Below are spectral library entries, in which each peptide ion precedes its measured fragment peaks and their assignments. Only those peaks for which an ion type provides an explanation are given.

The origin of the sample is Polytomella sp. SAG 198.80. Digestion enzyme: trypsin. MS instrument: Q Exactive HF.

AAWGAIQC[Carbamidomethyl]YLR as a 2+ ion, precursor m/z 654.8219
159.091=7 Imm-W, 175.118=3 y1, 244.107=2 int WG, 315.142=3 int AWG, 386.182=3 b4, 451.263=1 y3, 457.220=1 b5, 594.269=1 y4-NH3, 611.294=8 y4, 722.323=5 y5-NH3,
739.348=29 y5, 852.432=32 y6, 923.469=23 y7, 963.456=4 y8-NH3, 980.491=100 y8, 1166.558=14 y9
Conf.: confident, 99%

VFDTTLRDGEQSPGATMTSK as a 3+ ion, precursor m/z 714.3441
120.081=6 Imm-F, 129.102=2 y1-H2O, 147.113=1 y1, 219.149=13 a2, 226.119=2 int PGA, 234.145=4 y2, 247.143=3 b2, 263.104=2 int FD, 327.165=2 int PGAT, 335.193=8 y3,
362.171=3 b3, 396.699=11 y8(2+), 448.223=1 y4-H2O, 463.218=2 b4, 466.234=5 y4, 549.269=1 y5-H2O, 559.261=2 b10-NH3(2+), 567.281=11 y5, 638.324=4 y6, 695.340=17 y7,
732.834=4 y14(2+), 789.391=10 y15(2+), 792.391=69 y8, 839.907=17 y16(2+), 879.424=23 y9, 890.427=34 y17(2+), 938.933=31 y18-H2O(2+), 947.944=100 y18(2+), 1021.476=29 y19(2+), 1134.545=27 b10,
1349.639=13 b12
Conf.: confident, 99%

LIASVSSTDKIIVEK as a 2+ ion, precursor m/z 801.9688
129.103=8 y1-H2O, 199.181=16 a2, 227.175=13 b2, 258.145=6 y2-H2O, 276.156=4 y2, 342.202=3 int IVE, 345.175=2 int TDK, 357.213=12 y3-H2O, 367.235=9 b4-H2O, 375.226=6 y3,
385.246=2 b4, 391.148=2 int SSTD, 488.308=6 y4, 560.314=5 y10(2+), 571.344=3 b6, 601.393=4 y5, 609.844=3 y11(2+), 653.366=5 y12(2+), 688.884=8 y13(2+), 729.490=6 y6,
1002.543=34 b10, 1032.582=25 y9, 1101.603=13 y10-H2O, 1119.625=100 y10, 1218.684=29 y11, 1305.723=30 y12, 1376.764=55 y13
Conf.: confident, 99%